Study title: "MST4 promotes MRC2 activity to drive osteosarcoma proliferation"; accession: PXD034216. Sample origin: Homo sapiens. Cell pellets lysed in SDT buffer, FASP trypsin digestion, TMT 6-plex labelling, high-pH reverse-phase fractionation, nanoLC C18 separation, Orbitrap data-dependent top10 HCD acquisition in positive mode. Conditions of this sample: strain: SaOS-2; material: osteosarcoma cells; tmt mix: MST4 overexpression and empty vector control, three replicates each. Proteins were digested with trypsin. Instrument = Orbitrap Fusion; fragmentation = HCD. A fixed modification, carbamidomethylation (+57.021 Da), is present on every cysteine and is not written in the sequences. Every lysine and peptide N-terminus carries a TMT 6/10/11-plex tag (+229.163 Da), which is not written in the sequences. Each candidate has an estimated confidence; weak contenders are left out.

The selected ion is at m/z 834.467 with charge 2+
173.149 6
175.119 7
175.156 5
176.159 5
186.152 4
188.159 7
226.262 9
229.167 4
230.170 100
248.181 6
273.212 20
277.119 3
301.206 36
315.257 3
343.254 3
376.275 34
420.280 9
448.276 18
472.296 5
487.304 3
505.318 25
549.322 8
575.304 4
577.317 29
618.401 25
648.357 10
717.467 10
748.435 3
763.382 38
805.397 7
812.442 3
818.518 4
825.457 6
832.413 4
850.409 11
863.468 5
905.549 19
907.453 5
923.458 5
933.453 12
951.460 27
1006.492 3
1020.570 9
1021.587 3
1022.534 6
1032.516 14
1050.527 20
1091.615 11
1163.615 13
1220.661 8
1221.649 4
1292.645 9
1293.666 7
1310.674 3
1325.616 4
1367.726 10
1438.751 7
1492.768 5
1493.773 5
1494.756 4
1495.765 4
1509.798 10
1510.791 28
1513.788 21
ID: AFEADSTVIEK, probability 0.99
Mods: only the fixed ones; Theoretical neutral mass: 1666.9183 Da; Matched intensity: 73%; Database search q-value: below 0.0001; Source protein: Utrophin (UTRN, P46939); Stretches of unproven order: none
Annotation: 376.28 [y1], 505.32 [y2], 618.40 [y3], 717.47 [y4], 818.52 [y5], 905.55 [y6], 1020.57 [y7], 1091.62 [y8], 1220.66 [y9], 1367.73 [y10], 301.21 [b1], 448.28 [b2], 577.32 [b3], 648.36 [b4], 763.38 [b5], 850.41 [b6], 951.46 [b7], 1050.53 [b8], 1163.62 [b9], 1292.65 [b10], 487.30 [y2-18], 832.41 [b6-18], 933.45 [b7-18], 1032.52 [b8-18], 273.21 [a1], 420.28 [a2], 549.32 [a3], 1022.53 [a8], 825.46 [precursor-18^2], 277.12 [int FE], 230.17 [intact tag]